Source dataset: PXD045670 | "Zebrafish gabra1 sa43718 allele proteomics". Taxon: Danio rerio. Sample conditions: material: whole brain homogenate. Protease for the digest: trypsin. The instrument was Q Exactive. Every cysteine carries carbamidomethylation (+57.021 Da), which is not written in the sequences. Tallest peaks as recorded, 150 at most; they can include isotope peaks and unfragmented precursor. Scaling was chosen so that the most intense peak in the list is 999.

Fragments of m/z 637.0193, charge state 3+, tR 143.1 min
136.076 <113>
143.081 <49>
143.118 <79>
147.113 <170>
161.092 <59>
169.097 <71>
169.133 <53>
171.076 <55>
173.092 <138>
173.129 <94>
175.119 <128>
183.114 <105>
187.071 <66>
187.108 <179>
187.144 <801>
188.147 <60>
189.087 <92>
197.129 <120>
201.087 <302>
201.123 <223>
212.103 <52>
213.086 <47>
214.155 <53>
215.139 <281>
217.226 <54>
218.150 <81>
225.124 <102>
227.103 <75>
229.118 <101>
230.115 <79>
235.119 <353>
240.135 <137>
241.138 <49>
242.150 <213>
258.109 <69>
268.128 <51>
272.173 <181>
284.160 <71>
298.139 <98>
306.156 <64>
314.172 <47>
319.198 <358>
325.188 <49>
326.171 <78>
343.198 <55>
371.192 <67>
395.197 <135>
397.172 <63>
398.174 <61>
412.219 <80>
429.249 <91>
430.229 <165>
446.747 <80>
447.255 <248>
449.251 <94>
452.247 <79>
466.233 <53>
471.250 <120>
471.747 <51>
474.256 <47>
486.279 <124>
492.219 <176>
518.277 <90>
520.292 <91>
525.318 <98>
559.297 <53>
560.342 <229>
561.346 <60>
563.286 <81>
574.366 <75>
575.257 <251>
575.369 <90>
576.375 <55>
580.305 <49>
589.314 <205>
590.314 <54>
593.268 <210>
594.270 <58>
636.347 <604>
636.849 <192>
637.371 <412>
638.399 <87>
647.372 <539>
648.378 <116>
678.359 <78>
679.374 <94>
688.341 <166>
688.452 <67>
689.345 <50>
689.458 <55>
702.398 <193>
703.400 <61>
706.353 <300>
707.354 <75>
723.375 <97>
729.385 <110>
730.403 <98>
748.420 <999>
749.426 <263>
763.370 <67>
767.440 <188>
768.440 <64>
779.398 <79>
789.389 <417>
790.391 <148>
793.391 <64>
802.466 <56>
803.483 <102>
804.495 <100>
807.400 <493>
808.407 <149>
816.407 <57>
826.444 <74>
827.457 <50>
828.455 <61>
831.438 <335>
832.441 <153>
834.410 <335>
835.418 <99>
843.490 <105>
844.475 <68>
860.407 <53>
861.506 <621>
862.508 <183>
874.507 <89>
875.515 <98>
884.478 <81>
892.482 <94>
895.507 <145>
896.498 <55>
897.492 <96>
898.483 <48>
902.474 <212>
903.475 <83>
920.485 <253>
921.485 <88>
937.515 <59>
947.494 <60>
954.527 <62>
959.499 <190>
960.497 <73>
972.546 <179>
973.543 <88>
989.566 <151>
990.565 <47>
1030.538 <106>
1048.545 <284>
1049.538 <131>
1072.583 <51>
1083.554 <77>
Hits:
1) TLPHAGETLQLTSIQTAK - almost certain, 99%
Chemical formula: C83H141N23O28
Calculated mass: 1908.0316 Da
Precursor error: +2.3 ppm
Matched intensity: 54%
Bond coverage: 14 of 17
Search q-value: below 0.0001
Observed mass: 1908.036 Da
Peak annotations: y1 147.113, y2 218.150, y3 319.198, y4 447.255, y5 560.342, y6 647.372, y7 748.420, y8 861.506, y9 989.566, b2 215.139, b4 449.251, b5 520.292, b7 706.353, b8 807.400, b9 920.485, b10 1048.545, y2-NH3 201.123, y4-H2O 429.249, y4-NH3 430.229, y7-H2O 730.403, y8-H2O 843.490, y8-NH3 844.475, y9-H2O^2 486.279, b2-H2O 197.129, b6-H2O 559.297, b7-H2O 688.341, b8-H2O 789.389, b8-H2O^2 395.197, b9-H2O 902.474, b10-H2O 1030.538, a2 187.144, a7 678.359, int TS-CO 161.092, int TS-H2O 171.076, int TA 173.092, int GE 187.071, int TS 189.087, int QT-H2O 212.103, int LQ-CO 214.155, int QT 230.115, int PH 235.119, int LQ 242.150, int AGE 258.109, int PHA 306.156, int TLQ-H2O 325.188, int TLQ 343.198, int PHAGE 492.219, int PHAGET 593.268, a2 M+1 188.147, y5 M+1 561.346, int PHAGET M+1 594.270, y6 M+1 648.378, b7-H2O M+1 689.345, b7 M+1 707.354, y7 M+1 749.426, b8-H2O M+1 790.391, b8 M+1 808.407, y8 M+1 862.508, b9-H2O M+1 903.475, b9 M+1 921.485, y9 M+1 990.565